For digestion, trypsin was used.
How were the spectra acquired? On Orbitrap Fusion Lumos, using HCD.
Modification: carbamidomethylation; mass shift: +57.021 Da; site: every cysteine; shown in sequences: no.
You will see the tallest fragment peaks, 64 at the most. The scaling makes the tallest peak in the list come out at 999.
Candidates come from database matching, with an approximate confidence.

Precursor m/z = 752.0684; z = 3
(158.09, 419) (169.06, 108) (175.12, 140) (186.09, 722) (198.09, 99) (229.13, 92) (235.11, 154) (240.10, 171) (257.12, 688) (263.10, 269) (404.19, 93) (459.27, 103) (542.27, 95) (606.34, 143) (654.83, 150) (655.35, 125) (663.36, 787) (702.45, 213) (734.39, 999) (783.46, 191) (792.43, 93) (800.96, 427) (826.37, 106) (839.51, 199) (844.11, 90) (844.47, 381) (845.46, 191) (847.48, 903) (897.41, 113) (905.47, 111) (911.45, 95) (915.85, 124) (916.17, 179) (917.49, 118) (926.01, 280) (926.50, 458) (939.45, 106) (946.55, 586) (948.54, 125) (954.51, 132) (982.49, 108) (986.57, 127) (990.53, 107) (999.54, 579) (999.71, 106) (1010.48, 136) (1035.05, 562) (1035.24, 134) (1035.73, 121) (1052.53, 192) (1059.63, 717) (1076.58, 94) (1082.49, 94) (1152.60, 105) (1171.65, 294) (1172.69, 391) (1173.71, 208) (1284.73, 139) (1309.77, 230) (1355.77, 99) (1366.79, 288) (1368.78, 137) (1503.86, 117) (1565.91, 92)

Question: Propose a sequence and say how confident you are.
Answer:
#1 NAAFYSPHGHILVLAGFGNLR, 99%

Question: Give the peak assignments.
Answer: 175.12 [y1 +R] | 459.27 [y4 +GNL] | 606.34 [y5 +F] | 663.36 [y6 +G] | 734.39 [y7 +A] | 847.48 [y8 +L] | 946.55 [y9 +V] | 1059.63 [y10 +L] | 1309.77 [y12 +HI] | 1366.79 [y13 +G] | 1503.86 [y14 +H] | 800.96 [y15 2+ +P] | 844.47 [y16 2+ +S] | 926.01 [y17 2+ +Y] | 999.54 [y18 2+ +F] | 1035.05 [y19 2+ +A] | 186.09 [b2 +NA] | 257.12 [b3 +A] | 404.19 [b4 +F] | 1082.49 [b10] | 654.83 [b12 2+ +IL] | 917.49 [y17-NH3 2+] | 990.53 [y18-H2O 2+] | 169.06 [b2-NH3] | 240.10 [b3-NH3] | 158.09 [a2] | 229.13 [a3]

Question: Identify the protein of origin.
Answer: Eukaryotic translation initiation factor 2A (Eif2a, Q8BJW6), residues 318 to 338.

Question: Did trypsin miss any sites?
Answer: There are none.

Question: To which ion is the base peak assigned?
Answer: The peak at m/z 734.39 is the ion y7, which here means the last 7 residues (AGFGNLR), charge 1+.

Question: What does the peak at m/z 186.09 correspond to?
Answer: The peak at m/z 186.09 comes from b2, that is, the first 2 residues (NA), charge 1+.